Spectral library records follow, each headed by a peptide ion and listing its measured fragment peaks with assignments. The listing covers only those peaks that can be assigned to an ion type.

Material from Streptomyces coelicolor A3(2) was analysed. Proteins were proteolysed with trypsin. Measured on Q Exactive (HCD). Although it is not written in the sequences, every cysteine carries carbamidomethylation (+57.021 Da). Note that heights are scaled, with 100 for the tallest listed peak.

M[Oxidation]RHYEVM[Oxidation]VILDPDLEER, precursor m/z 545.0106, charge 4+
102.0550|6 imm. E
110.0713|11 imm. H
112.0864|7 imm. R-NH3
136.0746|44 imm. Y
158.0911|14 y1-NH3
175.1177|44 y1
185.0903|16 internal DP-CO
199.1792|20 internal IL-CO
201.1214|17 internal EV-CO
213.0852|37 internal DP
227.1741|12 internal IL
229.1173|11 internal EV
240.1448|4 b2-CH4SO
287.1337|7 y2-NH3
302.6360|3 b4++
304.1606|45 y2
326.1678|4 internal LDP
328.1120|7 internal DPD
367.1546|53 b5++
379.6847|15 y6++
416.6888|70 b6++
433.2006|25 y3
441.1978|21 b3
490.2058|100 b7++
539.7405|26 b8++
643.2973|4 y5-H2O
661.3093|44 y5
669.3066|13 b5-CH4SO
733.2989|30 b5
740.3560|8 y6-H2O
758.3624|53 y6
832.3704|17 b6
915.4044|7 b7-CH4SO
979.4075|6 b7
Posterior probability: 98%

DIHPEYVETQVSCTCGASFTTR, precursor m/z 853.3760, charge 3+
101.0705|25 imm. Q
102.0546|19 imm. E
110.0707|56 imm. H
120.0799|24 imm. F
133.0423|22 imm. C(cam)
158.0914|14 y1-NH3
175.1178|62 y1
201.1214|14 a2
212.1016|27 internal TQ-H2O
227.1008|24 internal PE
230.1114|39 internal TQ
276.1642|21 y2
348.1647|24 b3-H2O
366.1739|77 b3
377.2126|30 y3
390.1648|29 internal PEY
492.2221|15 b8++
524.2778|23 y4
533.7434|17 b9-H2O++
542.7474|20 b9++
592.2673|18 b5
611.3109|63 y5
682.3436|28 y6
722.3478|21 y7-NH3
739.3679|100 y7
755.3287|51 b6
899.3975|80 y8
983.4389|64 b8
1000.4443|71 y9
1066.4698|15 b9-H2O
1084.4888|14 b9
1160.4630|41 y10
1194.5294|14 b10-H2O
1212.5421|22 b10
1213.5453|23 b10 iso1
1247.5074|73 y11
Posterior probability: 99%

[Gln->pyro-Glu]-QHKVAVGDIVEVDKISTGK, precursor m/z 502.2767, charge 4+
102.0547|30 imm. E
110.0706|35 imm. H
129.1013|100 y1-H2O
130.0856|23 y1-NH3
147.1118|17 y1
204.1331|19 y2
221.1013|29 a2
249.0961|46 b2
286.1377|10 internal GDI
305.1799|10 y3
377.1900|15 b3
392.2120|27 y4
476.2589|18 b4
480.2528|29 y9-NH3++
505.2915|11 y5
538.2979|10 y10++
547.2931|11 b5
748.4165|17 y7
818.4097|10 b8
847.4792|11 y8
976.5251|12 y9
Posterior probability: 99%